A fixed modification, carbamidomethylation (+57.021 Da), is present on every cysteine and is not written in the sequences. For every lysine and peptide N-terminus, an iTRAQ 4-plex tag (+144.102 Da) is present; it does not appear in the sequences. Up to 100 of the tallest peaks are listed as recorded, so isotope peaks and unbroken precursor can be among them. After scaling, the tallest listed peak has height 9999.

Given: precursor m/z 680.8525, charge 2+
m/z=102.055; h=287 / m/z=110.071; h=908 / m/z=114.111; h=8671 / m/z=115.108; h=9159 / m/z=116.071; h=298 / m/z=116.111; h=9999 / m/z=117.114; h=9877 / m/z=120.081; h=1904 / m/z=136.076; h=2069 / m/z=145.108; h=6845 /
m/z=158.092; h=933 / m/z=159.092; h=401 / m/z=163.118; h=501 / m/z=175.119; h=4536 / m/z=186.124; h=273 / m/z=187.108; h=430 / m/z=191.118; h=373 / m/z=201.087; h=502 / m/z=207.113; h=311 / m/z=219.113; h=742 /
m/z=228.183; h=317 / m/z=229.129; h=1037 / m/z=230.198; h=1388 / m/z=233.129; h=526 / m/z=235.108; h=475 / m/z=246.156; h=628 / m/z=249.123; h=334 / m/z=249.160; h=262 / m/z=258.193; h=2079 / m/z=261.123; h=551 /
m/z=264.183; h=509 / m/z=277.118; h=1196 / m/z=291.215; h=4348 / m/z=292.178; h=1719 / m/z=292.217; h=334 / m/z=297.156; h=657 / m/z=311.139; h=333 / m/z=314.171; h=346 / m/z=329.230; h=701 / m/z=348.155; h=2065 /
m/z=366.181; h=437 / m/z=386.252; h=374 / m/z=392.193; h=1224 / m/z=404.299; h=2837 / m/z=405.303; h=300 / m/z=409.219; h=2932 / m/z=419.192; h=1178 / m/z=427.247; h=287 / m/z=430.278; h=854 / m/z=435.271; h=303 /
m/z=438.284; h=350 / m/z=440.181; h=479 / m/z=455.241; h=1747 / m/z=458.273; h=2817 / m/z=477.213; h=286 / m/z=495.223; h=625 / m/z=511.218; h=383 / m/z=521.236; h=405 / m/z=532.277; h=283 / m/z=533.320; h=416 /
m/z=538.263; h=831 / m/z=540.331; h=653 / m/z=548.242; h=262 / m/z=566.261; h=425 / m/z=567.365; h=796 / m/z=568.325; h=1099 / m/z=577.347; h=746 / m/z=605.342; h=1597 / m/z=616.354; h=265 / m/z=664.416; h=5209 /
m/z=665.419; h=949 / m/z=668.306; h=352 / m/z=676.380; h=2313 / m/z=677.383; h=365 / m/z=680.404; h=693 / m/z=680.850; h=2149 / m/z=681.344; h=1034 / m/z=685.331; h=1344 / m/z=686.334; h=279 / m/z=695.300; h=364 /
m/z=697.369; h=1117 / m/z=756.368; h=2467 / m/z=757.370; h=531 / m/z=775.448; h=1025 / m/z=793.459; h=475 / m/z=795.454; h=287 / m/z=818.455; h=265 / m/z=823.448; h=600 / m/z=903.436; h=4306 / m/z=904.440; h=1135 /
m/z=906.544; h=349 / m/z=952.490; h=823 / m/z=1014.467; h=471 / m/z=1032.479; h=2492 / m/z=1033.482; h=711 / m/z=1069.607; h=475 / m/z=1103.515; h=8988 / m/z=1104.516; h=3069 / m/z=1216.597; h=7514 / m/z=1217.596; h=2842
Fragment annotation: 175.12 [y1 +R] | 246.16 [y2 +A] | 409.22 [y3 +Y] | 538.26 [y4 +E] | 685.33 [y5 +F] | 756.37 [y6 +A] | 903.44 [y7 +F] | 1032.48 [y8 +E] | 1103.52 [y9 +A] | 258.19 [b1 +I] | 329.23 [b2 +A] | 458.27 [b3 +E] | 605.34 [b4 +F] | 676.38 [b5 +A] | 823.45 [b6 +F] | 952.49 [b7 +E] | 158.09 [y1-NH3] | 229.13 [y2-NH3] | 392.19 [y3-NH3] | 521.24 [y4-NH3] | 668.31 [y5-NH3] | 1014.47 [y8-H2O] | 230.20 [a1] | 430.28 [a3] | 577.35 [a4] | 795.45 [a6] | 680.85 [parent++] | 191.12 [internal FA-CO] | 201.09 [internal AE] | 207.11 [internal YA-CO] | 219.11 [internal FA] | 235.11 [internal YA] | 249.12 [internal EF-CO] | 277.12 [internal EF] | 348.16 [internal AEF] | 366.18 [internal FAF] | 419.19 [internal AEFA] | 440.18 [internal FEY] | 495.22 [internal EFAF] | 511.22 [internal AFEY] | 102.06 [immonium E] | 120.08 [immonium F] | 136.08 [immonium Y] | 145.11 [intact tag] | 114.11 [tag reporter] | 115.11 [tag reporter] | 116.11 [tag reporter] | 117.11 [tag reporter] | 677.38 [b5 isotope] | 686.33 [y5 isotope] | 757.37 [y6 isotope] | 904.44 [y7 isotope] | 1033.48 [y8 isotope] | 1104.52 [y9 isotope]
Best hit: IAEFAFEYAR [high, 99%]
Modifications: only the fixed ones
Molecular formula: C62[13C]3H93N14[15N]O17
Cleavages seen: 9 of 9
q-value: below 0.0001
From protein: Isocitrate dehydrogenase [NAD] subunit alpha, mitochondrial (Idh3a, Q9D6R2)
Taxon: Mus musculus
Order not fixed by the main ion series: none

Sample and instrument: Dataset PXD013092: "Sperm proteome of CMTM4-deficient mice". The sample is from Mus musculus. Experimental condition: material: sperm; itraq mix: Cmtm4 knockout and wild type. The proteins had been digested by trypsin. Spectra were acquired on Q Exactive.